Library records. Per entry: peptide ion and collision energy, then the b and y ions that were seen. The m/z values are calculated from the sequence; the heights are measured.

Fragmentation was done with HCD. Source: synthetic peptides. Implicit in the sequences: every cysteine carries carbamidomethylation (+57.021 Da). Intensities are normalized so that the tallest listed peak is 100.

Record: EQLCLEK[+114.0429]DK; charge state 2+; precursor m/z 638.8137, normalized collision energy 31
147.1128 10 y1
258.1085 51 b2
262.1397 14 y2
371.1925 6 b3
453.7211 8 y6++
504.2776 37 y3
510.2632 7 y7++
633.3203 55 y4
746.4043 63 y5
906.4349 100 y6
1019.5190 77 y7

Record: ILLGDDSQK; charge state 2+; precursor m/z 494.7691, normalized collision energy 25
227.1754 45 b2
340.2595 3 b3
362.2034 2 y3
381.6851 7 y7++
438.2271 3 y8++
477.2303 2 y4
592.2573 3 y5
649.2787 32 y6
762.3629 100 y7
875.4469 14 y8

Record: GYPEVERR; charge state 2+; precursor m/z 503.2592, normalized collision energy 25
175.1190 14 y1
221.0921 6 b2
280.1692 8 y4++
331.2201 41 y2
393.2169 100 y6++
447.1874 2 b4
460.2627 1 y3
474.7485 3 y7++
546.2559 3 b5
559.3311 4 y4
675.2985 18 b6
688.3737 2 y5
785.4265 12 y6
831.3995 11 b7

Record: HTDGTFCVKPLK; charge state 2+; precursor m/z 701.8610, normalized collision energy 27
147.1128 20 y1
239.1139 71 b2
260.1969 9 y2
354.1408 24 b3
357.2496 100 y3
485.3446 14 y4
628.8082 21 b11++
633.3315 18 y11++
819.3090 12 b7
918.3774 30 b8
1046.4724 42 b9
1049.5812 25 y9
1164.6082 57 y10
1265.6559 32 y11